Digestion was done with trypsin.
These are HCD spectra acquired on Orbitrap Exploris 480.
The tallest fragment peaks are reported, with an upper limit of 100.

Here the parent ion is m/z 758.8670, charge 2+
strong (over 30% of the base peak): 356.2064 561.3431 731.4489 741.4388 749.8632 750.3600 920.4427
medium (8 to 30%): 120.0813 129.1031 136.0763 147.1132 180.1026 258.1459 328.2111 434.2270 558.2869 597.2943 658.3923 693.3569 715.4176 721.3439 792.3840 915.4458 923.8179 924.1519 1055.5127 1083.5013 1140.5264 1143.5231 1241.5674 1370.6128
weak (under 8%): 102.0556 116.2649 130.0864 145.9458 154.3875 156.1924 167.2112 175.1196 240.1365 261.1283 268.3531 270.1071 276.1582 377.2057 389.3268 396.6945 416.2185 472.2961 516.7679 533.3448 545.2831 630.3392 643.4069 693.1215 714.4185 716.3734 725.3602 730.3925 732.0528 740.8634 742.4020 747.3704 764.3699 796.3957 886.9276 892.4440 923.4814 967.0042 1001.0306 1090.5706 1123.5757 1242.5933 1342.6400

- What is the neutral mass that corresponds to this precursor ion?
  M = (m/z − 1.00728) × 2 = 1515.719 Da.

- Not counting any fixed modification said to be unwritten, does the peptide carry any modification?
  Yes. On the peptide: oxidation on W5.

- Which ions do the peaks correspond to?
  147.1132: y(1) +K, 276.1582: y(2) +E, 377.2057: y(3) +T, 434.2270: y(4) +G, 597.2943: y(5) +Y, 725.3602: y(6) +Q, 796.3957: y(7) +A, 356.2064: b(4), 558.2869: b(5) +W[+15.9949], 721.3439: b(6) +Y, 792.3840: b(7) +A, 396.6945: b(7)(2+), 920.4427: b(8) +Q, 1083.5013: b(9) +Y, 1140.5264: b(10) +G, 1241.5674: b(11) +T, 1370.6128: b(12) +E, 129.1031: y(1)-H2O, 130.0864: y(1)-NH3, 258.1459: y(2)-H2O, 416.2185: y(4)-H2O, 1143.5231: y(9)-H2O, 1342.6400: y(12)-H2O, 328.2111: a(4), 892.4440: a(8), 1055.5127: a(9), 749.8632: p-H2O(2+), 750.3600: p-NH3(2+), 102.0556: imm E, 136.0763: imm Y

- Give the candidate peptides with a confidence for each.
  {"RGAAW[+15.9949]YAQYGTEK": "highly likely"}

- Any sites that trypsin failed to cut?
  The peptide has 1, after R1.

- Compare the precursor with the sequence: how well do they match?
  The theoretical value, m/z 758.8626, yields a relative error of +5.8 ppm.